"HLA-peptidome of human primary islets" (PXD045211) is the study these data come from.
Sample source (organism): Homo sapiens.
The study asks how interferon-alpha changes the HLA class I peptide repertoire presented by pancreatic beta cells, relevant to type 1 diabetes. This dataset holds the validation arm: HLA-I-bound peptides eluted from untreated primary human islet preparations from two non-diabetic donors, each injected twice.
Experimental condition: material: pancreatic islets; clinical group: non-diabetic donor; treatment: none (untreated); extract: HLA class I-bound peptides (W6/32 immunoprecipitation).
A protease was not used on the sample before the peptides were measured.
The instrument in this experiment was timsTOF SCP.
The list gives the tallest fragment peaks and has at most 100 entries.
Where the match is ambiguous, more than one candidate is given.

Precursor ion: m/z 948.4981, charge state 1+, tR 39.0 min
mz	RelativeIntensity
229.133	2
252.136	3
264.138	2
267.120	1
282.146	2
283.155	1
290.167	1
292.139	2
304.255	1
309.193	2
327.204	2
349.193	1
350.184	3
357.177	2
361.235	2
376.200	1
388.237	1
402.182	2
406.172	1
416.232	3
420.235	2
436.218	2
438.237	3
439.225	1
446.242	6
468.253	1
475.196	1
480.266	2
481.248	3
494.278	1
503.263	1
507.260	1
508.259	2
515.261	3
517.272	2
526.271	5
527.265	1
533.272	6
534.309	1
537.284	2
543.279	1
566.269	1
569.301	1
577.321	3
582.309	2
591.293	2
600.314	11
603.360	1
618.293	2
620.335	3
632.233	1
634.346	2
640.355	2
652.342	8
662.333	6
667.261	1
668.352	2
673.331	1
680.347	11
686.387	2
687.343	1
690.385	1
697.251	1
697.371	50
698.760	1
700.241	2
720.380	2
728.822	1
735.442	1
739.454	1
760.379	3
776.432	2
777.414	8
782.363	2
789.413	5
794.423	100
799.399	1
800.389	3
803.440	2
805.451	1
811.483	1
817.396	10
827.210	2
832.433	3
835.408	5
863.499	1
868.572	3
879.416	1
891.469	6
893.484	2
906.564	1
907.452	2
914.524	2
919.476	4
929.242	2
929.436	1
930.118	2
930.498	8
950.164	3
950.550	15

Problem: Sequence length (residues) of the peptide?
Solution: Number of residues: 9.

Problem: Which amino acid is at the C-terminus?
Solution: Leucine or isoleucine (L/I)

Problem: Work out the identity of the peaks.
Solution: 416.232 -> y3, 503.263 -> y4, 600.314 -> y5, 697.371 -> y6, 794.423 -> y7, 891.469 -> y8, 252.136 -> b3, 349.193 -> b4, 446.242 -> b5, 533.272 -> b6, 680.347 -> b7, 817.396 -> b8, 582.309 -> y5-H2O, 515.261 -> b6-H2O, 662.333 -> b7-H2O, 799.399 -> b8-H2O, 652.342 -> a7, 789.413 -> a8, 930.498 -> prec-H2O, 264.138 -> PPS-H2O internal, 282.146 -> PPS internal, 526.271 -> PPPSF internal, 566.269 -> PPSFH internal, 527.265 -> PPPSF internal isotope

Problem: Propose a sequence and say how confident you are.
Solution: GPPPPSFHL
Assignment confidence: 99%

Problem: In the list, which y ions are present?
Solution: y3, y4, y5, y6, y7 and y8.

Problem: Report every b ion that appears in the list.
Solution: b3, b4, b5, b6, b7 and b8.

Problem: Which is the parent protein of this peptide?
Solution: Matrin-3 (MATR3, P43243), residues 357 to 365.

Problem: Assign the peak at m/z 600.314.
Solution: What appears at m/z 600.314 is y5, namely the last 5 residues (PSFHL), charge 1+.